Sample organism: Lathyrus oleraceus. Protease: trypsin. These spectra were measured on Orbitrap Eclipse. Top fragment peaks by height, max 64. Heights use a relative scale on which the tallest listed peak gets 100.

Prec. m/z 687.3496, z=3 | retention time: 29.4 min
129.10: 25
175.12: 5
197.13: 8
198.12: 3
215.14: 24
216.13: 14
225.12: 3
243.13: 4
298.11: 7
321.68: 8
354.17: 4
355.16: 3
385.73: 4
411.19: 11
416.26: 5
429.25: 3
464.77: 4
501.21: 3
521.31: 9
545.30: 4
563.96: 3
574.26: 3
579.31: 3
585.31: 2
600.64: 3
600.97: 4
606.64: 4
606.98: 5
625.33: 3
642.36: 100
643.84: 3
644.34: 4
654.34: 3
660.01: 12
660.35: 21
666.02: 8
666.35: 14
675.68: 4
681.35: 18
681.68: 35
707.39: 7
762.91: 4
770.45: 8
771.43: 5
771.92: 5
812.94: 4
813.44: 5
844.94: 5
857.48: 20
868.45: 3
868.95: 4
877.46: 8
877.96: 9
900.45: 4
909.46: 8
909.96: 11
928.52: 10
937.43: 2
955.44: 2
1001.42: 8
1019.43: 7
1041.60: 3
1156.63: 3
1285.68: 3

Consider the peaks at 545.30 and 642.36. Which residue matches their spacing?
Measured gap 97.06 versus residue mass 97.05: a match to proline (P).

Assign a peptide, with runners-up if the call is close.
EIEM(+15.99)QKEDLASKPEQIR
Probability correct: 0.99

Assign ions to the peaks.
642.36	y5
681.68	p-H2O^3 13C
215.14	a2
857.48	y7
681.35	p-H2O^3
666.35	p-CH4SO^3 13C
216.13	int. SK
909.96	y15^2 13C
928.52	y8
521.31	y9^2
877.96	y15-CH4SO^2 13C
909.46	y15^2
321.68	y5^2
666.02	p-CH4SO^3
770.45	y6
877.46	y15-CH4SO^2
1001.42	b8-H2O
707.39	y12^2
1019.43	b8
844.94	y14^2
175.12	y1
606.98	y15^3 13C
813.44	y14-CH4SO^2 13C
416.26	y3
762.91	y13-NH3^2
545.30	y4
243.13	b2
606.64	y15^3
464.77	y8^2
354.17	b3-H2O
385.73	y6^2
812.94	y14-CH4SO^2
900.45	y15-H2O^2
355.16	int. PEQ
429.25	y7^2
1156.63	y10
625.33	y5-NH3
198.12	int. SK-H2O
1041.60	y9
1285.68	y11
225.12	b2-H2O
955.44	b8-CH4SO